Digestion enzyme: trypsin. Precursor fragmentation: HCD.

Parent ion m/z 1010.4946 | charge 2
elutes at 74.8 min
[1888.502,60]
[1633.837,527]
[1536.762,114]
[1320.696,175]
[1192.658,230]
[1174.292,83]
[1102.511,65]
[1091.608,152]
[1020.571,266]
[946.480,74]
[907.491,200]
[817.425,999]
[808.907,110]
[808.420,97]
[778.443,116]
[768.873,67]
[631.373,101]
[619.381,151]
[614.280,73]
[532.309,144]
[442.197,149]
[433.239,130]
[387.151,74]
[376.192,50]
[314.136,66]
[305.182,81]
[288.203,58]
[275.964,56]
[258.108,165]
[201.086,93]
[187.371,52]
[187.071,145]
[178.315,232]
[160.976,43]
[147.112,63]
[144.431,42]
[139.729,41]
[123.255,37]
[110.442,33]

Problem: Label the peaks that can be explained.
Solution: {"y1": 147.112, "y3": 305.182, "y4": 433.239, "y5": 532.309, "y6": 631.373, "y7": 778.443, "y8": 907.491, "y9": 1020.571, "y10": 1091.608, "y11": 1192.658, "y15": 1633.837, "y15++": 817.425, "b2": 187.071, "b3": 258.108, "b4": 387.151, "y15-H2O++": 808.420, "y15-NH3++": 808.907, "EA internal": 201.086, "EPS internal": 314.136, "PSEQTA internal": 614.280}

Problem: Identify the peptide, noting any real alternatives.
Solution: GEAEPSEQTALEFVVQSAK
Probability: 99%